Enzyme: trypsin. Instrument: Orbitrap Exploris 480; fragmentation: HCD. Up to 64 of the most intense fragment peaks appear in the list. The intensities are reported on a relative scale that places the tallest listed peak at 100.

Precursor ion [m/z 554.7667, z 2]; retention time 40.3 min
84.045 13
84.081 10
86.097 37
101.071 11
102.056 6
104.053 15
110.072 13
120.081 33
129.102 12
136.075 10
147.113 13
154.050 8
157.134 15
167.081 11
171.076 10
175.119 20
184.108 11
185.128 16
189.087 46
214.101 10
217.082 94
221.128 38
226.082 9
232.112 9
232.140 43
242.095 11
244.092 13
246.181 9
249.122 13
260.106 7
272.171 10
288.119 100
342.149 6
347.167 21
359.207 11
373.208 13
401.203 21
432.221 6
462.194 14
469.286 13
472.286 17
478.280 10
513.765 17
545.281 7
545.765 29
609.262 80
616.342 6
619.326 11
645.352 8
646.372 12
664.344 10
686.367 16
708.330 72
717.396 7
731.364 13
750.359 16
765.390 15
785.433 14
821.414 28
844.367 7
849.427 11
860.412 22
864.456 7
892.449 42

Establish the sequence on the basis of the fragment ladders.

The precursor at m/z 554.7667, charge 2+, has a neutral mass of 1107.519 Da.

The y series goes from the C-terminus, and its starting value is water plus a proton (19.018):
y1 175.119: +156.101 = R
y2 232.140: +57.021 = G
y3 347.167: +115.027 = D
y4 462.194: +115.027 = D
y5 609.262: +147.068 = F
y6 708.330: +99.068 = V
y7 821.414: +113.084 = L/I
y8 892.449: +71.035 = A
The last y ion falls 216.08 short of MH+, which corresponds to a mass that would fit C + L/I, or D + T, or E + S

Take a proton (1.007) as the start and read the b series from the N-terminus:
b2 217.082: +216.075 = a mass that would fit C + L/I, or D + T, or E + S
b3 288.119: +71.037 = A
b4 401.203: +113.084 = L/I

Result: [gap 216.075]ALVFDDGR, incomplete where a mass is shown. Read L as L or I.

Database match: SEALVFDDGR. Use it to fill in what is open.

Gap 216.075 -> SE (216.075)
The whole peptide comes to 1107.520 Da, against 1107.519 measured.

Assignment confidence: confident, 99%
Explained peaks: E-H2O immonium (84.045), L/I immonium (86.097), E immonium (102.056), F immonium (120.081), int AL-CO (157.134), y1 (175.119), int AL (185.128), a2 (189.087), b2 (217.082), y2 (232.140), b3 (288.119), y3 (347.167), a4 (373.208), b4 (401.203), y4 (462.194), precursor-H2O^2 (545.765), y5 (609.262), y6 (708.330), y7 (821.414), y8 (892.449)
Looks chimeric with: TFEDALEAGR/2 at m/z 554.77, with b2 (249.122), y4 (432.221), y6 (616.342), y7 (731.364), y8 (860.412)